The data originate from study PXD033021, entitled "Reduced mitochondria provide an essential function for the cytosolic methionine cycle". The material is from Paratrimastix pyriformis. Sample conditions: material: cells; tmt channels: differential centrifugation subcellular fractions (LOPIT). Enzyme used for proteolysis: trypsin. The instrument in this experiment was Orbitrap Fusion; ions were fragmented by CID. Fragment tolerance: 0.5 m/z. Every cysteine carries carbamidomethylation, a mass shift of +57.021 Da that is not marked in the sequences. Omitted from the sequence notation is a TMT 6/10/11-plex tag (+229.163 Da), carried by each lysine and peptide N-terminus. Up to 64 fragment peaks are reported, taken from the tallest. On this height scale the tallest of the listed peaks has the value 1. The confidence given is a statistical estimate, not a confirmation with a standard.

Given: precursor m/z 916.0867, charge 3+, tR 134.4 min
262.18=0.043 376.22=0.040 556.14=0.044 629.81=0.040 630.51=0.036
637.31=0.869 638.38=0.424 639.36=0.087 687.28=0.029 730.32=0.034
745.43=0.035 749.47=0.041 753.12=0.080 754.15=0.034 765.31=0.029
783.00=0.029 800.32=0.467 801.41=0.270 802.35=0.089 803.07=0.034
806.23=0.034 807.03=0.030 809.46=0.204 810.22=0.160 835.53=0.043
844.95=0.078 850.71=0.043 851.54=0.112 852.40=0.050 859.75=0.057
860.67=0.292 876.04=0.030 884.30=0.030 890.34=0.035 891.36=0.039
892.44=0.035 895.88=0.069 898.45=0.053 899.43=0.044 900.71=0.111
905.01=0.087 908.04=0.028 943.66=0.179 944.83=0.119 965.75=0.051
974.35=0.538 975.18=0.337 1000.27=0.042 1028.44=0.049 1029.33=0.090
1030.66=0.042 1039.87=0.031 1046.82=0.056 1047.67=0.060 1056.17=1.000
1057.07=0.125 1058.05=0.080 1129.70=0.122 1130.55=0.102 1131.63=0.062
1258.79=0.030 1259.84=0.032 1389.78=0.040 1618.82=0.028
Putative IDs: {"YYSSNVGEEMDLTDLYPYDSR": "confident"}
Cleavages seen: 6 of 20 | Protein match: Ribosome biogenesis protein BOP1 (PAPYR_6258, A0ABQ8UIA5) | Residues: 50-70 | Taxon: Paratrimastix pyriformis | Order not fixed by the main ion series: Y1-V6, G7-E9, L12-L15, P17-R21
Assigned peaks:
262.18=0.043[?] 376.22=0.040[?] 556.14=0.044[?] 629.81=0.040[?] 630.51=0.036[?]
637.31=0.869[y5] 638.38=0.424[y5 M+1] 639.36=0.087[?] 687.28=0.029[?] 730.32=0.034[?]
745.43=0.035[?] 749.47=0.041[?] 753.12=0.080[b11++] 754.15=0.034[?] 765.31=0.029[?]
783.00=0.029[?] 800.32=0.467[y6 or b12-H2O++] 801.41=0.270[?] 802.35=0.089[?] 803.07=0.034[?]
806.23=0.034[?] 807.03=0.030[?] 809.46=0.204[y13++ or b12++] 810.22=0.160[?] 835.53=0.043[?]
844.95=0.078[?] 850.71=0.043[?] 851.54=0.112[?] 852.40=0.050[?] 859.75=0.057[?]
860.67=0.292[?] 876.04=0.030[?] 884.30=0.030[?] 890.34=0.035[?] 891.36=0.039[?]
892.44=0.035[?] 895.88=0.069[?] 898.45=0.053[?] 899.43=0.044[?] 900.71=0.111[?]
905.01=0.087[?] 908.04=0.028[?] 943.66=0.179[b6] 944.83=0.119[b6 M+1] 965.75=0.051[?]
974.35=0.538[b15++] 975.18=0.337[?] 1000.27=0.042[y17-H2O++] 1028.44=0.049[?] 1029.33=0.090[?]
1030.66=0.042[?] 1039.87=0.031[?] 1046.82=0.056[?] 1047.67=0.060[?] 1056.17=1.000[?]
1057.07=0.125[?] 1058.05=0.080[?] 1129.70=0.122[y9 or b8] 1130.55=0.102[?] 1131.63=0.062[?]
1258.79=0.030[b9] 1259.84=0.032[?] 1389.78=0.040[b10] 1618.82=0.028[?]